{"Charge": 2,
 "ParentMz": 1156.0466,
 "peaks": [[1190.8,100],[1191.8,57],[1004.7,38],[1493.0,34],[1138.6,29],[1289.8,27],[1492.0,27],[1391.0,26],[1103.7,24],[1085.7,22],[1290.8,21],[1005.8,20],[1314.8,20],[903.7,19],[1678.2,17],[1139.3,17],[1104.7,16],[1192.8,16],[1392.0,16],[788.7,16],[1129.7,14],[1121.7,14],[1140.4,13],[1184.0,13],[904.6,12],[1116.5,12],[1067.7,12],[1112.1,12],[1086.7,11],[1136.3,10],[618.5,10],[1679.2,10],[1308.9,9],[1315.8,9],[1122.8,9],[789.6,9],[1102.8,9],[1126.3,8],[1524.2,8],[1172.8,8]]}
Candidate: AESSTGTWTTVWTDGLTNLDR
Chance of being right: 90%
Precursor error: +1.0 ppm
Share of listed intensity explained: 61%
Backbone bonds with an ion: 8 of 20
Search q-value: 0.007
Measured neutral mass: 2310.079 Da
Stretches of unproven order: A1-T7, T10-V11, G15-L16, T17-R21
Peak assignments:
618.5 y5+
788.7 y7+
903.7 y8+
1004.7 y9+
1190.8 y10+
1391.0 y12+
1492.0 y13+
1678.2 y14+
1121.7 b11+
1172.8 y10-H2O+
1103.7 b11-H2O+
1289.8 y11+ or b12-H2O+
789.6 y7+ isotope
904.6 y8+ isotope
1005.8 y9+ isotope
1104.7 b11-H2O+ isotope
1122.8 b11+ isotope
1191.8 y10+ isotope
1392.0 y12+ isotope
1679.2 y14+ isotope

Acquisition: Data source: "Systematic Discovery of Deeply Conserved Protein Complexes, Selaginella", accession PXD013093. The material is from Selaginella moellendorffii. Sample details: run type: fraction series; material: green tissue; extract: native protein extract, size exclusion chromatography; fraction: SEC fraction 12. Digestion: trypsin. These spectra were measured on Orbitrap Fusion Lumos. MS2 resolution: low (0.5 m/z tolerance).